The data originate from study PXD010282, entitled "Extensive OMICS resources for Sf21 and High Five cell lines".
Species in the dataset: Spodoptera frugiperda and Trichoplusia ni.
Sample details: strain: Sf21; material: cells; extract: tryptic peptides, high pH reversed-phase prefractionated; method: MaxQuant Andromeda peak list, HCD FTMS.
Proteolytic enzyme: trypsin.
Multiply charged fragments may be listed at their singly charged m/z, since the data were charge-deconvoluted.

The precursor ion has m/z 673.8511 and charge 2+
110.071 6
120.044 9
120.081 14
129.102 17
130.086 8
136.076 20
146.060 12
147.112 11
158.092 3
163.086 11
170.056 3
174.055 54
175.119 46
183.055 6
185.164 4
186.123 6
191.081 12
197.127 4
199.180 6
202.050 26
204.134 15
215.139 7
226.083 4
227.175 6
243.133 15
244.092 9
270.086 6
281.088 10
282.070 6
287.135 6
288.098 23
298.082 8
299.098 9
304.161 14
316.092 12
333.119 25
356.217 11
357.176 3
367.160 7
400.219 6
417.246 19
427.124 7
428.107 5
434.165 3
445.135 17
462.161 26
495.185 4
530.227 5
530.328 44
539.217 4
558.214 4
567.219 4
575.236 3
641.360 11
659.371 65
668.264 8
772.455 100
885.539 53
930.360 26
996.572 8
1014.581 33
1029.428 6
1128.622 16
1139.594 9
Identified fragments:
- 772.46: y(6)
- 659.37: y(5)
- 885.54: y(7)
- 175.12: y(1)
- 530.33: y(4)
- 1014.58: y(8)
- 462.16: b(3)
- 333.12: b(2)
- 417.25: y(3)
- 445.14: b(3)-NH3
- 1128.62: y(9)
- 243.13: internal-EL
- 304.16: y(2)
- 191.08: a(1)
- 316.09: b(2)-NH3
- 356.22: internal-ELL
- 641.36: y(5)-H2O
- 244.09: internal-NE
- 996.57: y(8)-H2O
- 215.14: internal-EL-CO
- 227.18: internal-LL
- 199.18: internal-LL-CO
- 400.22: y(3)-NH3
- 287.14: y(2)-NH3
- 226.08: internal-NE-H2O
- 558.21: b(4)-NH3
- 158.09: y(1)-NH3
- 357.18: internal-NEL
- 434.17: a(3)
Sequences that fit: {"W[+31.9898]NELLELLER": "90%"}
Modifications: dioxidation on W1 | Molecular formula: C60H95N15O20 | Matched intensity: 61% | Source protein: Spectrin beta chain, non-erythrocytic 1 (LOC118278469, A0A9R0E5Y1) | Residues: 522-531 | Protein's organism: Spodoptera frugiperda | Precursor neutral mass: 1345.688 Da | Residues the ladder does not order: none